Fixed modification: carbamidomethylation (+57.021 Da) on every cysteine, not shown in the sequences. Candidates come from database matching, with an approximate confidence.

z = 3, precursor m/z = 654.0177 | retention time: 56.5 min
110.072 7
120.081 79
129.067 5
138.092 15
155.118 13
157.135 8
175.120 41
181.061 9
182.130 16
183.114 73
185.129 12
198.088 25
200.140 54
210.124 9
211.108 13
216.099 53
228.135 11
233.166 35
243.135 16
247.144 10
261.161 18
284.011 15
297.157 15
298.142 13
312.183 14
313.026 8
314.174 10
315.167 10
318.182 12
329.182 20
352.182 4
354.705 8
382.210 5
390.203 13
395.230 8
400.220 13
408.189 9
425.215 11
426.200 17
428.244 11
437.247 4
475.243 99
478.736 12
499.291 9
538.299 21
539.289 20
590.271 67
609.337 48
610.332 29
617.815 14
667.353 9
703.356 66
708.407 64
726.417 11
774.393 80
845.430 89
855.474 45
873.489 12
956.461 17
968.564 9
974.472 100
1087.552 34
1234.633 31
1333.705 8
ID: QVSQLAVFIEAALDYHR
Probability: 99%
Alternative assignments: nothing close
Mods: none
Elemental formula: C89H138N24O26
Explained intensity: 86%
Backbone bonds with an ion: 13 of 16
Protein: Endophilin-A3 (SH3GL3, Q99963)
Protein positions: 211-227
Measured neutral mass: 1959.031 Da
Order not fixed by the main ion series: Q1-V2, Q4-A6
Marked peaks:
m/z 110.072: H immonium
m/z 120.081: F immonium
m/z 157.135: LA-CO internal
m/z 175.120: y1
m/z 185.129: LA internal
m/z 198.088: SQ-H2O internal
m/z 200.140: a2
m/z 210.124: b2-H2O
m/z 211.108: b2-NH3
m/z 216.099: SQ internal
m/z 228.135: b2
m/z 233.166: FI-CO internal
m/z 243.135: IE internal
m/z 247.144: VF internal
m/z 261.161: FI internal
m/z 297.157: b3-H2O
m/z 298.142: b3-NH3
m/z 312.183: y2
m/z 314.174: IEA internal
m/z 315.167: b3
m/z 318.182: AVF internal
m/z 329.182: SQL internal
m/z 352.182: y5(2+)
m/z 390.203: FIE internal
m/z 400.220: SQLA internal
m/z 425.215: b4-H2O
m/z 426.200: b4-NH3
m/z 475.243: y3
m/z 478.736: y8-H2O(2+)
m/z 538.299: b5-H2O
m/z 539.289: b5-NH3
m/z 590.271: y4
m/z 609.337: b6-H2O
m/z 617.815: y10(2+)
m/z 667.353: y11(2+)
m/z 703.356: y5
m/z 708.407: b7-H2O
m/z 726.417: b7
m/z 774.393: y6
m/z 845.430: y7
m/z 855.474: b8-H2O
m/z 873.489: b8
m/z 956.461: y8-H2O
m/z 968.564: b9-H2O
m/z 974.472: y8
m/z 1087.552: y9
m/z 1234.633: y10
m/z 1333.705: y11

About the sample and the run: Organism: Homo sapiens. Fragmentation by HCD.